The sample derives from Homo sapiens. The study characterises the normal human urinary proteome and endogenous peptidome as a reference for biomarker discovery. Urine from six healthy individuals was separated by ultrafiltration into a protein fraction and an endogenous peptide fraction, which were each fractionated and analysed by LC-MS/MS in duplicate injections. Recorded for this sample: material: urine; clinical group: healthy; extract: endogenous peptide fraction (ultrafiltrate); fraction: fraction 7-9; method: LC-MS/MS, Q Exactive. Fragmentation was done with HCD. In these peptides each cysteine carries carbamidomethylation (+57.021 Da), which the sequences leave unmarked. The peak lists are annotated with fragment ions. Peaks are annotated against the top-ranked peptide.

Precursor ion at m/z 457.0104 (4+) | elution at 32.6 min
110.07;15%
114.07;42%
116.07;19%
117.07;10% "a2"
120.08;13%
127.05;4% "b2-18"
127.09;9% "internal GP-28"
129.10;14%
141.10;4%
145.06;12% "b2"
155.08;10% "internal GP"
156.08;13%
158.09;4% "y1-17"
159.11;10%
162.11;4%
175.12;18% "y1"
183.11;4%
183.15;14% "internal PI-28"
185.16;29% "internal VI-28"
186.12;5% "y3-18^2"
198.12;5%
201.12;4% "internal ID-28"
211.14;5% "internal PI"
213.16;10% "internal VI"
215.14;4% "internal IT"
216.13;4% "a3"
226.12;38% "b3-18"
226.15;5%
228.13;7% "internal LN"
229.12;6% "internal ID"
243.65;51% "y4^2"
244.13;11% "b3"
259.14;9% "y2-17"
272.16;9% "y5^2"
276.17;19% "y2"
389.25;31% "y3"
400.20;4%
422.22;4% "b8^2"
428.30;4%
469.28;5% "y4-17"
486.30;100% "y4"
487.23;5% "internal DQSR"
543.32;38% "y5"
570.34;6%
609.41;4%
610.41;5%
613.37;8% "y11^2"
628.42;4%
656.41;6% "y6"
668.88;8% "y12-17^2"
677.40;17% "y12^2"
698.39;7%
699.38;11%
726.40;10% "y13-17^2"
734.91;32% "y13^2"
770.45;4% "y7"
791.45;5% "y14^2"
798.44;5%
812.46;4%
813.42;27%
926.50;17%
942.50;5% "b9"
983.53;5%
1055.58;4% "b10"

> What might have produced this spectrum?
GSVIDQSRVLNLGPITR (confidence 99%)

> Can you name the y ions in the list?
y1, y2, y3, y4, y5, y6, y7, y11, y12, y13 and y14.

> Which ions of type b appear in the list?
b2, b3, b8, b9 and b10.